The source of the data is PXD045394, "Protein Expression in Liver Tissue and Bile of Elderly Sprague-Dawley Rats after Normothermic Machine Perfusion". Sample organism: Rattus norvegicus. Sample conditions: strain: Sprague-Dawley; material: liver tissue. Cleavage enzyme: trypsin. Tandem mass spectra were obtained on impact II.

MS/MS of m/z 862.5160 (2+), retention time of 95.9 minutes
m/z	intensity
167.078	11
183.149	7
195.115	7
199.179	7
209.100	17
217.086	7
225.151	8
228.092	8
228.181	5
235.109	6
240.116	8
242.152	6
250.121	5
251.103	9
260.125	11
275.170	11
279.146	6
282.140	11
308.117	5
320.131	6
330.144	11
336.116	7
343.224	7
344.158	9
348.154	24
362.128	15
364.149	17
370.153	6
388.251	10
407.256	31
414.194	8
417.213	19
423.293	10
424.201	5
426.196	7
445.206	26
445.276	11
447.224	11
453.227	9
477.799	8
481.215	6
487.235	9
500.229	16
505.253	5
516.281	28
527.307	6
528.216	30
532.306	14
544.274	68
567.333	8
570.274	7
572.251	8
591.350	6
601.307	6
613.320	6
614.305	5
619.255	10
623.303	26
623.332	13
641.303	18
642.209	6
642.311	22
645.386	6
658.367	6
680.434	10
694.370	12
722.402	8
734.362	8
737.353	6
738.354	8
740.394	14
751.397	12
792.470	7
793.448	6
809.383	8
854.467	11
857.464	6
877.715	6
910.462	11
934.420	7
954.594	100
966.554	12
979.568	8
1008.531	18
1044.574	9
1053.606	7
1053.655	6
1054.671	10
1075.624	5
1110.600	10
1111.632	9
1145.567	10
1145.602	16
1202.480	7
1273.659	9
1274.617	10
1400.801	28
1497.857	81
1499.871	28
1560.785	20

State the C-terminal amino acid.
The residue is lysine (K).

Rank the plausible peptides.
ILPPSYVPVILSGLAGK
Confidence: 99%

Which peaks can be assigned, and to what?
954.594 [y10] | 1497.857 [y15] | 544.274 [int PPSYV] | 1400.801 [y14] | 445.206 [int PPSY] | 348.154 [int PSY] | 532.306 [y6] | 966.554 [b9] | 445.276 [y5] | 275.170 [y3] | 282.140 [int PPS] | 447.224 [int PSYV] | 330.144 [int PSY-H2O] | 423.293 [int PVIL] | 388.251 [y4] | 477.799 [y10^2] | 199.179 [a2] | 1053.655 [y11] | 645.386 [y7]

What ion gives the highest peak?
Ion y10 is the peak at m/z 954.594: the last 10 residues (PVILSGLAGK), charge 1+.

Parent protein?
UDP-glucuronosyltransferase 2B2 (Ugt2b, P08541), residues 189 to 205; it is shared, with other genes numbering 3.

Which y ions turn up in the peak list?
y3, y4, y5, y6, y7, y10, y11, y14 and y15.